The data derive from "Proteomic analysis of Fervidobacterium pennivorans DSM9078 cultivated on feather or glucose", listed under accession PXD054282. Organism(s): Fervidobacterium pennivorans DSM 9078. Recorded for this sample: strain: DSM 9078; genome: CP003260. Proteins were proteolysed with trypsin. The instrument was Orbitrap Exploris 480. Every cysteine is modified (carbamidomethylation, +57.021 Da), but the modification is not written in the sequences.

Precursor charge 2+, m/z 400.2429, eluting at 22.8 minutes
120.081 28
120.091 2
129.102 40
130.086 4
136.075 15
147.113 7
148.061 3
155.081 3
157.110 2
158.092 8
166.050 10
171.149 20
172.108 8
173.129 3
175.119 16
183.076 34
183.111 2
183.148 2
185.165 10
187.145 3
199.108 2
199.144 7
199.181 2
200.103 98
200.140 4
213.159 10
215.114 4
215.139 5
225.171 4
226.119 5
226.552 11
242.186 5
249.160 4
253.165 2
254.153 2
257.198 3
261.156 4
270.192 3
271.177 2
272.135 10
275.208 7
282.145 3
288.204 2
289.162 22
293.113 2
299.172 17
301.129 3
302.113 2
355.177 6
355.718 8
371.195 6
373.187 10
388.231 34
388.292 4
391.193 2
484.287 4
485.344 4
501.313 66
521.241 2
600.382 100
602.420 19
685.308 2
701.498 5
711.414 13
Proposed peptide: AQVLVGGR [99%]
Mods: none; Molecular formula: C34H62N12O10; Share of listed intensity explained: 61%; Bonds covered: 5 of 7; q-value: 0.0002; Source protein: Succinyl-CoA synthetase, beta subunit (Ferpe_0305, H9UAA3); Protein's organism: Fervidobacterium pennivorans; Order not fixed by the main ion series: A1-Q2
Explained peaks: 600.382: y6; 200.103: b2; 501.313: y5; 183.076: b2-NH3; 388.231: y4; 289.162: y3; 299.172: b3; 175.119: y1; 711.414: y7-NH3; 272.135: y3-NH3; 213.159: int VL; 185.165: int VL-CO; 158.092: y1-NH3; 172.108: a2; 484.287: y5-NH3; 215.114: y2-NH3; 282.145: b3-NH3; 271.177: a3